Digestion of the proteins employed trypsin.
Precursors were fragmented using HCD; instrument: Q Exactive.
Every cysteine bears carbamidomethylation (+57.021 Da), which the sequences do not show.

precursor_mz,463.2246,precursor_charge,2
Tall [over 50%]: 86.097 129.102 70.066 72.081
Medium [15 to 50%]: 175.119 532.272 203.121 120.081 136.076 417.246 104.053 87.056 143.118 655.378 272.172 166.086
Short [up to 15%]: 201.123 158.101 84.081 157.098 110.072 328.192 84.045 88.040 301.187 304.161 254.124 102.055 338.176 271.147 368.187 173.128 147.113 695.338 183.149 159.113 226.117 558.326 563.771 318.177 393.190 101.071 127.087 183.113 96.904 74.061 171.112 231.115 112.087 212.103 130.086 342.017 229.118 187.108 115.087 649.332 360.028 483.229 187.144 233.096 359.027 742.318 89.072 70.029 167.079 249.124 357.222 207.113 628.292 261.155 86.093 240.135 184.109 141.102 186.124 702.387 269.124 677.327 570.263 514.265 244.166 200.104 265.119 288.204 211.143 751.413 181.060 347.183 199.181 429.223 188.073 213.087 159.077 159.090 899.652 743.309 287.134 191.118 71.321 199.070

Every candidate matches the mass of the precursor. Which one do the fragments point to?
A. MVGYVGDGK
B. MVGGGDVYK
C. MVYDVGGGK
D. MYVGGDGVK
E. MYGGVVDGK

Choice C (MVYDVGGGK).

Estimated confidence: secure, 99%
Explained peaks: {"Imm-V": 72.081, "Imm-K-NH3": 84.081, "Imm-D": 88.040, "Imm-M": 104.053, "y1-H2O+": 129.102, "y1-NH3+": 130.086, "Imm-Y": 136.076, "y1+": 147.113, "y2-H2O+": 186.124, "y2-NH3+": 187.108, "a2+": 203.121, "b2+": 231.115, "y3+": 261.155, "y4+": 318.177, "y5+": 417.246, "y6-H2O+": 514.265, "y6+": 532.272, "y7-H2O+": 677.327, "y7+": 695.338}